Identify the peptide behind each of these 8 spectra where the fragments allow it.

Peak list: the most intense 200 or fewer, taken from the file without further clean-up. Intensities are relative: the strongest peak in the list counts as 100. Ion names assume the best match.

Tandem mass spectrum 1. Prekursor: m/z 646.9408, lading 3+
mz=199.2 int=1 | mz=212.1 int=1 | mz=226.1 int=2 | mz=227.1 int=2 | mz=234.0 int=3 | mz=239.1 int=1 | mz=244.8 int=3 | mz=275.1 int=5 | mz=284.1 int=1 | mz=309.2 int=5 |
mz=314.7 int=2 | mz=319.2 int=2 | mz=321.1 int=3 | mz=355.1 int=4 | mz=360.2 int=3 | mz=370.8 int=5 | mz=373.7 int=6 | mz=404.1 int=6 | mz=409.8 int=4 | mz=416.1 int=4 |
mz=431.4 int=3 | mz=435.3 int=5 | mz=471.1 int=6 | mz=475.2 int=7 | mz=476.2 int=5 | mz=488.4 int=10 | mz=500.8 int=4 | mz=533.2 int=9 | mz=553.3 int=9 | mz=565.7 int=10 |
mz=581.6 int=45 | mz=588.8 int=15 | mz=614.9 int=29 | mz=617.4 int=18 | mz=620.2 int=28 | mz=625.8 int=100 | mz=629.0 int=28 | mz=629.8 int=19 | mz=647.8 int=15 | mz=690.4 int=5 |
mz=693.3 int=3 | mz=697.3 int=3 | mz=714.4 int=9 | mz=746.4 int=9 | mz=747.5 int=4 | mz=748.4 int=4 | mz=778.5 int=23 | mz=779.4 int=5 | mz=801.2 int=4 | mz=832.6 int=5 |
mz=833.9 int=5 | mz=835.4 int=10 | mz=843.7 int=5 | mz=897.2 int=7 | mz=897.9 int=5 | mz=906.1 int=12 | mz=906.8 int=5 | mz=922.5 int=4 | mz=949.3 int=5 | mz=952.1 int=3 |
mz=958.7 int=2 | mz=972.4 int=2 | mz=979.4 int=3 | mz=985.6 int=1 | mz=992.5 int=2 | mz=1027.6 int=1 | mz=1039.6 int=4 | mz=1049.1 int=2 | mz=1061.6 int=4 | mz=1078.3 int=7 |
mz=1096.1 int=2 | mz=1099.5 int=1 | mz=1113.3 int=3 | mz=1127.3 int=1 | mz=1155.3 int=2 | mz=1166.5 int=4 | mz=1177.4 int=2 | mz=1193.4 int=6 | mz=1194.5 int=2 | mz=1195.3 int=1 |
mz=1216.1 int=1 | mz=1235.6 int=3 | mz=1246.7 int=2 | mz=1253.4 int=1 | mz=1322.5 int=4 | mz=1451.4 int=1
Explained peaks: 431.4 = y3 +RQK; 488.4 = y4 +G; 244.8 = y4++; 617.4 = y5 +E; 309.2 = y5++; 746.4 = y6 +E; 373.7 = y6++; 581.6 = y10++; 778.5 = b6; 835.4 = b7 +G; 949.3 = b8 +N; 475.2 = b8++; 1193.4 = b10 +ED; 1322.5 = b11 +E; 747.5 = y6 13C; 779.4 = b6 13C; 1194.5 = b10 13C
Candidates, best first:
- M(+15.99)ERETN(+0.98)GNEDEEGRQK: fairly high, 90%
Error: -0.8 ppm
Bond coverage: 7 of 15
Species: Homo sapiens

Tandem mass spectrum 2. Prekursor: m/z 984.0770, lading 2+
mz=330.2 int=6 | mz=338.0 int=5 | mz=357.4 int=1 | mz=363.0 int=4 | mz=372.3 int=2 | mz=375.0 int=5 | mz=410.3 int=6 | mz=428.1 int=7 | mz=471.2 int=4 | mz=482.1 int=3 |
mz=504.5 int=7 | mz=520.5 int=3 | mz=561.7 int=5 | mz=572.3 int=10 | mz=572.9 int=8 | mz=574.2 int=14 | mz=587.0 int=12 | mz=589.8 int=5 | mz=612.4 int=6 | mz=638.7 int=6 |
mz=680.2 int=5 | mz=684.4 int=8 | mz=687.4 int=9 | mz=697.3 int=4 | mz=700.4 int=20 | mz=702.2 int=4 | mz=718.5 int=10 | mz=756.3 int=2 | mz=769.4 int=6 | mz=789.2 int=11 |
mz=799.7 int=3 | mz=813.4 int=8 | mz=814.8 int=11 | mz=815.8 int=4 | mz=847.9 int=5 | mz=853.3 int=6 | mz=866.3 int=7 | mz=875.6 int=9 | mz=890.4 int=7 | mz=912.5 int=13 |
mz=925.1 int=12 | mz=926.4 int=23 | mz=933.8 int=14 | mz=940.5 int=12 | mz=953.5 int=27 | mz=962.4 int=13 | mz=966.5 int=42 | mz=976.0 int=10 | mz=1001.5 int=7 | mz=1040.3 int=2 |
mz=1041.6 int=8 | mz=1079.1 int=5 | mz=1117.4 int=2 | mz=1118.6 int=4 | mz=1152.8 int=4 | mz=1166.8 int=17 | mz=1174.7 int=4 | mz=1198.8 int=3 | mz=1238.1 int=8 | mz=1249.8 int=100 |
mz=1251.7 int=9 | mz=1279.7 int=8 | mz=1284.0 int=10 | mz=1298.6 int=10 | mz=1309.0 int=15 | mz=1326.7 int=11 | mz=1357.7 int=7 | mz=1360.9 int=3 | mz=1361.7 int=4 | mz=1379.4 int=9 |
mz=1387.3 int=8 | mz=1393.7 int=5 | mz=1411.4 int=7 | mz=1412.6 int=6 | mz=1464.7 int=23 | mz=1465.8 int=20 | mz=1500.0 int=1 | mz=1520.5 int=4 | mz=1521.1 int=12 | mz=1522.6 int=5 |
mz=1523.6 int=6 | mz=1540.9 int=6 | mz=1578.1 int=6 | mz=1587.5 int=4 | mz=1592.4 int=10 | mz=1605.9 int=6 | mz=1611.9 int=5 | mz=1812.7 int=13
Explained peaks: 357.4 = y3 +PLK; 428.1 = y4 +A; 684.4 = y6 +LE(+14.02); 813.4 = y7 +E; 926.4 = y8 +L; 520.5 = y9++ +L; 1152.8 = y10 +I; 1249.8 = y11 +P; 1464.7 = y13 +SQ; 1578.1 = y14 +L; 718.5 = b6; 1041.6 = b9 +PIL; 1284.0 = b11 +LE; 410.3 = y4-H2O; 1360.9 = y12-NH3; 372.3 = b3-H2O; 572.3 = b5-H2O; 700.4 = b6-H2O; 976.0 = precursor-NH3++; 1465.8 = y13 13C
Candidates, best first:
- EIFLSQPILLELE(+14.02)APLK: medium, 70%
- EIFLSQPILLE(+14.02)LEAPLK: very low, 15%
- other: very low, 15%
Localization is not certain.

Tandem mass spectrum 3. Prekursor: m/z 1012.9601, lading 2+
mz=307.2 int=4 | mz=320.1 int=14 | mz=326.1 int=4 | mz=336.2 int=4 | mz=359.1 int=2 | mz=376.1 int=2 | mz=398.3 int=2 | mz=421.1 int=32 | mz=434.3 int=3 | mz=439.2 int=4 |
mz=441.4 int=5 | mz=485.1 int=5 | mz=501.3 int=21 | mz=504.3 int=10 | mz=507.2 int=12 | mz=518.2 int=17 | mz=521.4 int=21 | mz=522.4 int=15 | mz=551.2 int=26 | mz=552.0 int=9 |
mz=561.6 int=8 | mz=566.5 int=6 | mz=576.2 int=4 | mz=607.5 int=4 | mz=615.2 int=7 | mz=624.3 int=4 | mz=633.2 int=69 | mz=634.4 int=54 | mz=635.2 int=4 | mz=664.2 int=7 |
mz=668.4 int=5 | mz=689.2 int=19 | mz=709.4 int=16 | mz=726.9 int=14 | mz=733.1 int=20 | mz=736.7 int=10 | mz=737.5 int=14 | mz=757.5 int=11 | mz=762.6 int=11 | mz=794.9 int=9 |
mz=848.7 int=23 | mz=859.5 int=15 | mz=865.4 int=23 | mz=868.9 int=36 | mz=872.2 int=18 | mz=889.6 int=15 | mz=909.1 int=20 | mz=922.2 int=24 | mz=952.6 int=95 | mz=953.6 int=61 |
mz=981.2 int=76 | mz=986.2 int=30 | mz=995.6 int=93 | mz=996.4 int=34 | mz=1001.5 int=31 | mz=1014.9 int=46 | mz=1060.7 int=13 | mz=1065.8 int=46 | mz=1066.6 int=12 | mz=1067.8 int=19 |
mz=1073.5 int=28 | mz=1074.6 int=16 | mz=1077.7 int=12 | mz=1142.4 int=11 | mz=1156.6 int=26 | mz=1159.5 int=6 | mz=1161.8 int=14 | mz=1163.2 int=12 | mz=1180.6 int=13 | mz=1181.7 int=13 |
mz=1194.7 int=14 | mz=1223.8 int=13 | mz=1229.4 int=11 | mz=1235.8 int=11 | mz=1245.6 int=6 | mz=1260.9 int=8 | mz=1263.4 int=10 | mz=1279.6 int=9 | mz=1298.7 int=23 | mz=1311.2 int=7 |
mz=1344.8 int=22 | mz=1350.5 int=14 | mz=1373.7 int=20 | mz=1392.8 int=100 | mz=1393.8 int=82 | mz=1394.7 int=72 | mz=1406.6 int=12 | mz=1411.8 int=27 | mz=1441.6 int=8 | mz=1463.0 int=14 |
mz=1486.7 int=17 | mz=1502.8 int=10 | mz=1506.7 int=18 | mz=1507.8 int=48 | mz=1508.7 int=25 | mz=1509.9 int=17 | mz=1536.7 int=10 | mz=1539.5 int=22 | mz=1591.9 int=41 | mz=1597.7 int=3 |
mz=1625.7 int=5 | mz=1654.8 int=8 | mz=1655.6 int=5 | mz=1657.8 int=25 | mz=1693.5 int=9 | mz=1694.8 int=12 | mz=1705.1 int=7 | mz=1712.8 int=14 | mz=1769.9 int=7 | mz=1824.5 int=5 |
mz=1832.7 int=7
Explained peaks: 434.3 = y4; 521.4 = y5 +S; 762.6 = y7 +QL; 952.6 = y8 +W(+3.99); 1065.8 = y9 +I; 1180.6 = y10 +D; 1392.8 = y12 +PD; 1507.8 = y13 +D; 1654.8 = y14 +M(+15.99); 518.2 = b5; 633.2 = b6 +D; 1073.5 = b10; 504.3 = y5-NH3; 615.2 = b6-H2O; 1245.6 = b11-H2O; 1373.7 = b12-H2O; 1486.7 = b13-H2O; 953.6 = y8 13C; 1074.6 = b10 13C; 1393.8 = y12 13C; 1508.7 = y13 13C; 1655.6 = y14 13C
Candidates, best first:
- DPTGM(+15.99)DPDDIW(+3.99)QLSSSLK: fairly high, 85%
- other: very low, 15%
Error: +0.6 ppm
Bond coverage: 9 of 17
Species: Homo sapiens

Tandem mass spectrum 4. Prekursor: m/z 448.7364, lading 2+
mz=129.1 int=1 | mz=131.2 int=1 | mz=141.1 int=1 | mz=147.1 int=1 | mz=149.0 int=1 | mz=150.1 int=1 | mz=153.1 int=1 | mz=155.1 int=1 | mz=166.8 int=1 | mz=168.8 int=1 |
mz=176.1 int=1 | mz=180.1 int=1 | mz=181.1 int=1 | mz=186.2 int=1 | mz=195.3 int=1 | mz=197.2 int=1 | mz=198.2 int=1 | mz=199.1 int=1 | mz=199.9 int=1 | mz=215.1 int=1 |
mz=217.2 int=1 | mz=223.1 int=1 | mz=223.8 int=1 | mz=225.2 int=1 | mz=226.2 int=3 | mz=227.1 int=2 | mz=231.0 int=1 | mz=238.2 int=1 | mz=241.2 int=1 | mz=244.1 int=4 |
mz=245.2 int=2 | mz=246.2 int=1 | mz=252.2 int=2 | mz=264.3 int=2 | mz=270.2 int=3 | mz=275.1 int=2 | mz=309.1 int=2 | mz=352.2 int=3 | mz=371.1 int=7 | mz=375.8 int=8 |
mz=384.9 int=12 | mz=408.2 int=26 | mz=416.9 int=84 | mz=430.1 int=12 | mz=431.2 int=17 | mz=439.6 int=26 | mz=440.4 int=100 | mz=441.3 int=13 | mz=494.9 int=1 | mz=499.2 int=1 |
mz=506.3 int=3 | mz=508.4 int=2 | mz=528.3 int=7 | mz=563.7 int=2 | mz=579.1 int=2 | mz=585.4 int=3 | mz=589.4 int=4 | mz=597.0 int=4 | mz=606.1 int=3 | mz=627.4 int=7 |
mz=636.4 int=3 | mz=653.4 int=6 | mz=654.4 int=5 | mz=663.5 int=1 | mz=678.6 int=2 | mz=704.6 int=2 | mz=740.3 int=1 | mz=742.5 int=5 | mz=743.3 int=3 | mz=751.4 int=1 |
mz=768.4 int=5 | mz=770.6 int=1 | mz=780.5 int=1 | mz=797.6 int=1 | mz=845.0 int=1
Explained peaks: 244.1 = y2 +PK; 528.3 = y4 +HM(+15.99); 627.4 = y5 +V; 742.5 = y6 +D; 270.2 = b2 +(+26.02)-KD; 506.3 = b4 +VH; 653.4 = b5 +M(+15.99); 375.8 = b6++ +P; 226.2 = y2-H2O; 252.2 = b2-H2O; 352.2 = b3-NH3; 636.4 = b5-NH3; 439.6 = precursor-H2O++
Candidates, best first:
- (+26.02)-KDVHM(+15.99)PK: low, 60%
- other: low, 40%

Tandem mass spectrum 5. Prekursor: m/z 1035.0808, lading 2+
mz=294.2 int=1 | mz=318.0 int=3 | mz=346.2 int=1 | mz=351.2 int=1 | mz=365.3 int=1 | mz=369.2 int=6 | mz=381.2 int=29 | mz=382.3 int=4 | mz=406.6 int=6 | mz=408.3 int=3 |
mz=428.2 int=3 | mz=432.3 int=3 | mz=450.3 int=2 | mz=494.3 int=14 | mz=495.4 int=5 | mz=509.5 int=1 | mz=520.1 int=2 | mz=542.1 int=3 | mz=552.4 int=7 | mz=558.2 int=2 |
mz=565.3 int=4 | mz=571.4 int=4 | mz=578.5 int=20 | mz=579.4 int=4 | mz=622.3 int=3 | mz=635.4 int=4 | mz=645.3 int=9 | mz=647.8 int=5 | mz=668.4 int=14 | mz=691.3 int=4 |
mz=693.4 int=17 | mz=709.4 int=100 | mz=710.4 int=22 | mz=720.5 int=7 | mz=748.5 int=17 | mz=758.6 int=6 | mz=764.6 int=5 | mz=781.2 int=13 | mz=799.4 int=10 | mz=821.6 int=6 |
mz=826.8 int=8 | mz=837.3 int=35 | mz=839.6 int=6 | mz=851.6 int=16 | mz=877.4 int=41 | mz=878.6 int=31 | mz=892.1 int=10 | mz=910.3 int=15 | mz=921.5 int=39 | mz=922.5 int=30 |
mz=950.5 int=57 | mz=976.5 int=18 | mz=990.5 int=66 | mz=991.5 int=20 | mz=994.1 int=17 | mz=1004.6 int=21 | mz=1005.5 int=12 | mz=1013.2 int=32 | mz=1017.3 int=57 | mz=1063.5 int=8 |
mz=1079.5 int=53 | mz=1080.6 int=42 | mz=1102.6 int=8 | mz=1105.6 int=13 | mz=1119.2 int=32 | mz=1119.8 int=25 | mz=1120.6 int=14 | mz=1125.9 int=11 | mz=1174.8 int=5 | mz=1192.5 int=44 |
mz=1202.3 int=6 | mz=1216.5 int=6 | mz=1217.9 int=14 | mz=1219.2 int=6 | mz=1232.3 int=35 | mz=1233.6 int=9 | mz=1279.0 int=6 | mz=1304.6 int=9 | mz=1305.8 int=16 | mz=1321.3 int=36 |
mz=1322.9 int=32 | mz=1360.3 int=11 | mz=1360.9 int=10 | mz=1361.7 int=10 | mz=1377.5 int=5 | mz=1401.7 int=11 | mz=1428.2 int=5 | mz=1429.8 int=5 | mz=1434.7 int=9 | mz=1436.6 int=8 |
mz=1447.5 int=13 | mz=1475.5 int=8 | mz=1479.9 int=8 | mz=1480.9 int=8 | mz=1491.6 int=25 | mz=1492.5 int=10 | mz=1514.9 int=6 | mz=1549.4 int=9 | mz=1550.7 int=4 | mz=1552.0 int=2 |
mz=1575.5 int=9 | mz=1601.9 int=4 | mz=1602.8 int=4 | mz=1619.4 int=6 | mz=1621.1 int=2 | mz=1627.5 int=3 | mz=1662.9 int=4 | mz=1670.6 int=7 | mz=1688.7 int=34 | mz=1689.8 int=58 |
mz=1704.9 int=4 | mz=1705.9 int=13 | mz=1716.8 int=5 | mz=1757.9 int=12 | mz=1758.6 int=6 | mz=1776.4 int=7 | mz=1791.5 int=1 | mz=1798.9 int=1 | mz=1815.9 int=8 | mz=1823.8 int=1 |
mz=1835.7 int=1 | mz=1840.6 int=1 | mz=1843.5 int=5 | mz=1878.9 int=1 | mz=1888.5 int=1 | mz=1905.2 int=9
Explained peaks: no assignments
Candidates, best first: no peptide assigned

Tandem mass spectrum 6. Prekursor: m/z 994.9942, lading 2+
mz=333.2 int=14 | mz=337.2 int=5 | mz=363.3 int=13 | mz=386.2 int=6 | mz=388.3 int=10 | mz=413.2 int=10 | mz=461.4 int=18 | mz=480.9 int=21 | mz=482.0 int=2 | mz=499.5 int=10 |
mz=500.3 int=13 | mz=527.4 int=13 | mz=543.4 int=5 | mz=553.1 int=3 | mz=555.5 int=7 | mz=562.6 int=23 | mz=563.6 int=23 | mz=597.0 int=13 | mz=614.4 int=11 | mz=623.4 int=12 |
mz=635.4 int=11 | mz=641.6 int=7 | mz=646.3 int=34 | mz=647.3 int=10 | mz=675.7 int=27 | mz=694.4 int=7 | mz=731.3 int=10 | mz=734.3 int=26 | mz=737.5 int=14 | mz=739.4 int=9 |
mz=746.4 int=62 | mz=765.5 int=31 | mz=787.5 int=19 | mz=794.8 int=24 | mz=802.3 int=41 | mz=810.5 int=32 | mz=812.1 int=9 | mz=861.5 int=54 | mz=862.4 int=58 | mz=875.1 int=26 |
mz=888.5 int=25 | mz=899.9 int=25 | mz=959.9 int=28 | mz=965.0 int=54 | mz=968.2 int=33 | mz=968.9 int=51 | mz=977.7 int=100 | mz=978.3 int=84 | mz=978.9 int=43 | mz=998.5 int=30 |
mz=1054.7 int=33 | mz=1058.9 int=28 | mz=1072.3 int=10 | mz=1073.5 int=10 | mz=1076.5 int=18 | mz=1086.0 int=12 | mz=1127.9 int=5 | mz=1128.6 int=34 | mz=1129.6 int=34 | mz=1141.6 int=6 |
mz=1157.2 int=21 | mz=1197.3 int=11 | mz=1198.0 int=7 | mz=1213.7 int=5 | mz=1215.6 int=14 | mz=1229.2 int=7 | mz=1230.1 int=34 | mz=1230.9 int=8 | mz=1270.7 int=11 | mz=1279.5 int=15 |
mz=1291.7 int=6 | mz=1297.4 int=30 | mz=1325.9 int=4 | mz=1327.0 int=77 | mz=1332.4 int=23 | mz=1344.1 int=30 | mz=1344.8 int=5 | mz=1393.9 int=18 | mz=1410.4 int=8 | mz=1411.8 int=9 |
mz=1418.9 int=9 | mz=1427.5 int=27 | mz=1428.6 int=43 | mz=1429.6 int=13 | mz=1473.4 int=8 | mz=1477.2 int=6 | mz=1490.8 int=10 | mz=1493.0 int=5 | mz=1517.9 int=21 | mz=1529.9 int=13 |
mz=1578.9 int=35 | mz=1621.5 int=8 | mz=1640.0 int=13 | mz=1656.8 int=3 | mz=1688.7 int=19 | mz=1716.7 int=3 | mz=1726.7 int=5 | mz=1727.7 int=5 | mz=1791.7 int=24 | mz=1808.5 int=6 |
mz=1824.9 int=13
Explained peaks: 333.2 = y3 +SVK; 461.4 = y4 +Q; 562.6 = y5 +T; 675.7 = y6 +L; 1230.1 = y12; 1344.1 = y13 +N; 1490.8 = y14 +F; 810.5 = y15++ +E; 875.1 = y16++ +E; 646.3 = b5; 1215.6 = b11; 1656.8 = b15; 1325.9 = y13-H2O; 998.5 = b9-NH3; 1726.7 = b16-NH3; 1824.9 = b17-H2O; 861.5 = b7 or y8; 1128.6 = b10 or y11; 647.3 = b5 13C; 1727.7 = b16-NH3 13C
Candidates, best first:
- E(-18.01)EEEFNTGPLSVLTQSVK: very low, 35%
- EE(-18.01)EEFNTGPLSVLTQSVK: very low, 35%
- EEE(-18.01)EFNTGPLSVLTQSVK: very low, 10%
- EEEE(-18.01)FNTGPLSVLTQSVK: very low, 5%
Localization is not certain.
Species: Homo sapiens

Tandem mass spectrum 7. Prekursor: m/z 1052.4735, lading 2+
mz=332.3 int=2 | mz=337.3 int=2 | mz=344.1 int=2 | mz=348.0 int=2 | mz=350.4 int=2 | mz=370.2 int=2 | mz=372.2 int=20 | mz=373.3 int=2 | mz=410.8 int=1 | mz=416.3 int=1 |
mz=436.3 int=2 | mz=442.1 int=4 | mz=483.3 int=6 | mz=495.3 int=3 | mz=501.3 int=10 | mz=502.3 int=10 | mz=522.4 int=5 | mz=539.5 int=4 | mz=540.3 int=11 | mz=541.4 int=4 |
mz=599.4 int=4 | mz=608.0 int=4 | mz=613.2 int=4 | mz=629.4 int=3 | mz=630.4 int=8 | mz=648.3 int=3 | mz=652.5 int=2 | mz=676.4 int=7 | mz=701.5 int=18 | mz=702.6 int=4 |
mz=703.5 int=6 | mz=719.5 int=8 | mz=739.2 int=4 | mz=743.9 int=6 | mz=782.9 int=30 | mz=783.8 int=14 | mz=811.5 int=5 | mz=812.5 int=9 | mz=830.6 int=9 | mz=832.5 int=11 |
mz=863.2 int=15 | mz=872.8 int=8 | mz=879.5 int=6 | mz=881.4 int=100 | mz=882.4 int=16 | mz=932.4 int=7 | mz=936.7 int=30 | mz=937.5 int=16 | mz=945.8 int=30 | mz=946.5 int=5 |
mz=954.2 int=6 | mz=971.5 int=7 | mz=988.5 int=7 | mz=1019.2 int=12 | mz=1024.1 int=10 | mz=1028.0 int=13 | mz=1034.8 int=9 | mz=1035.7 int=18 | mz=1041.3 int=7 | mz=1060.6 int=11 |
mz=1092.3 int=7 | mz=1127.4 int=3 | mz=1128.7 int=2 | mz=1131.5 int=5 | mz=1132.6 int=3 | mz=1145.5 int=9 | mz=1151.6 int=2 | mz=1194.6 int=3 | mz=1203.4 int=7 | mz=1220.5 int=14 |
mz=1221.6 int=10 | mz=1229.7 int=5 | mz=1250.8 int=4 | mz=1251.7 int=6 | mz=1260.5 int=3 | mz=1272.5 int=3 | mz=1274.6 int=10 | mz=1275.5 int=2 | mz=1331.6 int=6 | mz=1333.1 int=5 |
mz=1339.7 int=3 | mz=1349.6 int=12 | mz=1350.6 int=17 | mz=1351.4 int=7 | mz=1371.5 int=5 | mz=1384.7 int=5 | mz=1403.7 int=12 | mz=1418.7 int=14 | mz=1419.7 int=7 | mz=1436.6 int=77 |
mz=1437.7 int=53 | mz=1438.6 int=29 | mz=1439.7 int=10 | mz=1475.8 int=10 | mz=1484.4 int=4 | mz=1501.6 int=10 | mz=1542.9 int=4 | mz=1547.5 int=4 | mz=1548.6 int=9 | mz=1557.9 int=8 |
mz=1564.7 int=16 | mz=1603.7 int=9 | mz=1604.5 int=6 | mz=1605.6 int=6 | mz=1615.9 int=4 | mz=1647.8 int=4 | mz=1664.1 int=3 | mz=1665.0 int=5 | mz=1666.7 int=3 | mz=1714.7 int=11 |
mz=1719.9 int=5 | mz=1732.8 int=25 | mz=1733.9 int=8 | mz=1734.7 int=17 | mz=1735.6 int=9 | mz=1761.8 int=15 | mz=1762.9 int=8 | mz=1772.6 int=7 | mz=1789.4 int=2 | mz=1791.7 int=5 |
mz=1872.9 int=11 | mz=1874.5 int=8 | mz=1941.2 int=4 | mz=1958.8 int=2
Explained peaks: 372.2 = y4; 501.3 = y5 +E; 630.4 = y6 +E; 701.5 = y7 +A; 830.6 = y8 +E; 1060.6 = y10 +TE; 1220.5 = y11 +C(+57.02); 1349.6 = y12 +E; 1436.6 = y13 +S; 1564.7 = y14 +K; 782.9 = y14++; 832.5 = y15++ +V; 945.8 = y17++ +EP; 344.1 = b3 +AE(+14.02)E; 540.3 = b5 +PV; 1145.5 = b10; 1274.6 = b11 +E; 1403.7 = b12 +E; 1603.7 = b14 +AE; 1732.8 = b15 +E; 483.3 = y5-H2O; 812.5 = y8-H2O; 1331.6 = y12-H2O; 1418.7 = y13-H2O; 1872.9 = y17-NH3; 936.7 = y17-H2O++; 1714.7 = b15-H2O; 1761.8 = a16; 373.3 = y4 13C; 541.4 = b5 13C; 702.6 = y7 13C; 1221.6 = y11 13C; 1275.5 = b11 13C; 1437.7 = y13 13C; 1733.9 = b15 13C
Candidates, best first:
- AE(+14.02)EPVKSEC(+57.02)TEEAEEGPAK: medium, 75%
- AEE(+14.02)PVKSEC(+57.02)TEEAEEGPAK: very low, 10%
Localization is not certain.
Species: Homo sapiens

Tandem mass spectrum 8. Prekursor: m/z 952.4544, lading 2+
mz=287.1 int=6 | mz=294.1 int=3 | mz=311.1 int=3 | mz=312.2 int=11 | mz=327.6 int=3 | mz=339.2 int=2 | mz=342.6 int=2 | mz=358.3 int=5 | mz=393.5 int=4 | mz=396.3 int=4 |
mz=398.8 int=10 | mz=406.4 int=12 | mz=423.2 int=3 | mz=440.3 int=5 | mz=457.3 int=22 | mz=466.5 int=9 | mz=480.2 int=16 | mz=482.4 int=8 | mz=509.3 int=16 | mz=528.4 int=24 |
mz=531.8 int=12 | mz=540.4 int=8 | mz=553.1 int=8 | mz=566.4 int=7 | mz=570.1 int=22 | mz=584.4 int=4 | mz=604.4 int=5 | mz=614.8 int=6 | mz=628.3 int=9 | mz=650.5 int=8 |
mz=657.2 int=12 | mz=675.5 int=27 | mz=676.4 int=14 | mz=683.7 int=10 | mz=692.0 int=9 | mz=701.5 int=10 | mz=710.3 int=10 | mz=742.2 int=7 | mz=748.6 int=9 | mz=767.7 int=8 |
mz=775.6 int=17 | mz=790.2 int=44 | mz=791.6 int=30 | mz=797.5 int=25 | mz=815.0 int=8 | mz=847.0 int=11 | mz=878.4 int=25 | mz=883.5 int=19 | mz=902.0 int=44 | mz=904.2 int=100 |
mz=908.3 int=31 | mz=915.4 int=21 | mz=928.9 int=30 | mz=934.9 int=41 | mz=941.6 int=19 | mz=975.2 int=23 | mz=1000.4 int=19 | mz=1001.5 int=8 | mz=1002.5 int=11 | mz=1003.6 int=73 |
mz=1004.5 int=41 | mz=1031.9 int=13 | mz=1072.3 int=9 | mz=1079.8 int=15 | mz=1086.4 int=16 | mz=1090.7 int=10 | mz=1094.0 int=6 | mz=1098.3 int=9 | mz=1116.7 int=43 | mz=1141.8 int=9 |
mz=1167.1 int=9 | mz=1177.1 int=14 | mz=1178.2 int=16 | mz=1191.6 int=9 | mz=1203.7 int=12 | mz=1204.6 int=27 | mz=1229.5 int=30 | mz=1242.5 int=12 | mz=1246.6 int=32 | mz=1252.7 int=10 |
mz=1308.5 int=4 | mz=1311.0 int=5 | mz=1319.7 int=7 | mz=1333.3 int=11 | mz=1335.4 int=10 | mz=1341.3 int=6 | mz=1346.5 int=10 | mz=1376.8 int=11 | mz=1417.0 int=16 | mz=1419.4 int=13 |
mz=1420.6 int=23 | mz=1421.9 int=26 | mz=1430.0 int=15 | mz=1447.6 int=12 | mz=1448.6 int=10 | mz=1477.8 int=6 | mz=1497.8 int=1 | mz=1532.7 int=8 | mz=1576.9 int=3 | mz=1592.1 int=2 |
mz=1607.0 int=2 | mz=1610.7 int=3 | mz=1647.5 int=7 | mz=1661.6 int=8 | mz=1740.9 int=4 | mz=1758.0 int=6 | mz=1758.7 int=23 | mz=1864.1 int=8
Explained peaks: no assignments
Candidates, best first: unknown

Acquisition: Source species: Homo sapiens. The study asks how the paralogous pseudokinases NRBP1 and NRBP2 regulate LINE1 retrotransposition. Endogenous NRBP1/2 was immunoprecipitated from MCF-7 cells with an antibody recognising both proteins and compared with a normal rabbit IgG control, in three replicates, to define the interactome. Protein cleavage by trypsin. Fragment m/z values are accurate only to about 0.5.